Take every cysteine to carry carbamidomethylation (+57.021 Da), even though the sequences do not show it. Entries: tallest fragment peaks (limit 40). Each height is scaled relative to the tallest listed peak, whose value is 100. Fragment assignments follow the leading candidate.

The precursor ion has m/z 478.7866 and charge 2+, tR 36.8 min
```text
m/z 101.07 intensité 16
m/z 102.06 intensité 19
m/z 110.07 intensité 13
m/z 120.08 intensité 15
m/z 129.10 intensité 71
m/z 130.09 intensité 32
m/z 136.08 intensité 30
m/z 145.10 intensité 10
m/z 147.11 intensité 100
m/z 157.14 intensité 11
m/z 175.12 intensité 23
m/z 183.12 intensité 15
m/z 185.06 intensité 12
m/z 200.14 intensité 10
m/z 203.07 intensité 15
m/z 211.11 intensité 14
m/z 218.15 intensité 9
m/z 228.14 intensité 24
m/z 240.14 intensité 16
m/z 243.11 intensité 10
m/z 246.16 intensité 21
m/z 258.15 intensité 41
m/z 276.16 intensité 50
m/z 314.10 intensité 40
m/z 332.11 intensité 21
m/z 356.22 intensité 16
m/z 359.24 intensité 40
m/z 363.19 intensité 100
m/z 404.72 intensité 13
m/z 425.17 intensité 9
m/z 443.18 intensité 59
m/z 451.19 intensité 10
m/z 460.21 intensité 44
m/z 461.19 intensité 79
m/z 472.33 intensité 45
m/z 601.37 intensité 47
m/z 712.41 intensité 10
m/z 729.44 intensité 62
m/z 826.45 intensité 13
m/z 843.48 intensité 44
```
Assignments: {"175.12": "y1 +R", "246.16": "y2 +A", "359.24": "y3 +L", "472.33": "y4 +I", "601.37": "y5 +E", "729.44": "y6 +Q", "843.48": "y7 +N", "228.14": "b2 +IN", "712.41": "y6-NH3", "356.22": "y6-H2O^2", "826.45": "y7-NH3", "211.11": "b2-NH3", "200.14": "a2", "101.07": "immonium Q", "102.06": "immonium E"}
Peptide: INQEILAR
Match confidence: 99%
Other possibilities: none close
PTMs: none | Formula: C41H73N13O13 | Bond coverage: 7 of 7 | Source protein: Anaerobic ribonucleoside-triphosphate reductase (nrdD, A0AAW9K2U6) | Taxon: Carnobacterium maltaromaticum | Order taken from the database: none

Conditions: The sample: material: bacterial cells; medium: meat simulation medium; time: exponential growth phase. The peptides come from proteins digested with trypsin. How were the spectra acquired? On Q Exactive HF-X, using HCD.